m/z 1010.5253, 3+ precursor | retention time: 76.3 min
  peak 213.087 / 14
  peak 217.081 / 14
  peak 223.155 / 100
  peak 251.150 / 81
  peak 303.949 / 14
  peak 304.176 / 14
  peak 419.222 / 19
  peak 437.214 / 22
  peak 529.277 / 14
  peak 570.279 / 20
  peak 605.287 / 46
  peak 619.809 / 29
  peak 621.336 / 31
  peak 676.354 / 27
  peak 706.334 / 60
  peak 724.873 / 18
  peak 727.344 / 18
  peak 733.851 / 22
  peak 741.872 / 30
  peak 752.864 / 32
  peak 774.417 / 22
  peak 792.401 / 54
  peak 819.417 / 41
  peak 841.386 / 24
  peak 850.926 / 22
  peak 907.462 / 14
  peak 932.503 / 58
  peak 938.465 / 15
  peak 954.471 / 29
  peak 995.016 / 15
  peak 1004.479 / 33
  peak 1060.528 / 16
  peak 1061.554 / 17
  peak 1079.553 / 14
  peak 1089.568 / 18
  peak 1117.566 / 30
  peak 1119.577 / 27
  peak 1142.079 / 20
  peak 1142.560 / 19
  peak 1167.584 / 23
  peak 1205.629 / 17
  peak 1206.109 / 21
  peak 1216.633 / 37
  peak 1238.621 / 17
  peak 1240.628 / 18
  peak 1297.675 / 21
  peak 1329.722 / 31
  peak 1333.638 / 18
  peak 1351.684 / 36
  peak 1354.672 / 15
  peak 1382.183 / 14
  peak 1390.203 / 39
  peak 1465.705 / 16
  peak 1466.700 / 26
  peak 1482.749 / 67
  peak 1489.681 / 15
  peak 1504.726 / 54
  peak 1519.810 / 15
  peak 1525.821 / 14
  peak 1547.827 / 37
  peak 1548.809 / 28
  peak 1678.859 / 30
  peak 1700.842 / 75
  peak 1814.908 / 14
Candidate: HIADLAGNPDLVLPVPAFNVINGGSHAGNK and a sodium ion in place of a proton (+21.982 Da), position not fixed by the fragments (very likely, 90%)
Source protein: Beta-enolase (Eno3, P21550)
Identified fragments: 223.155 a2; 251.150 b2; 1482.749 y15; 792.401 b8; 1390.203 y28(2+); 1547.827 b15; 1351.684 b13; 621.336 b6; 1678.859 y17; 741.872 y15(2+); 954.471 y10; 619.809 b12(2+); 1119.577 y22(2+); 676.354 b13(2+); 1466.700 y15-NH3 13C; 841.386 y9; 1167.584 y12; 437.214 b4; 774.417 b15(2+); 570.279 b11(2+); 724.873 b14(2+); 727.344 y8; 1240.628 y25(2+); 1238.621 b12; 1465.705 y15-NH3; 1519.810 a15; 1354.672 y27(2+); 529.277 internal PAFNV; 304.176 b3-H2O

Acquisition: Sample origin: Mus musculus. Proteolysis: trypsin. Instrument and fragmentation method: Q Exactive HF, HCD.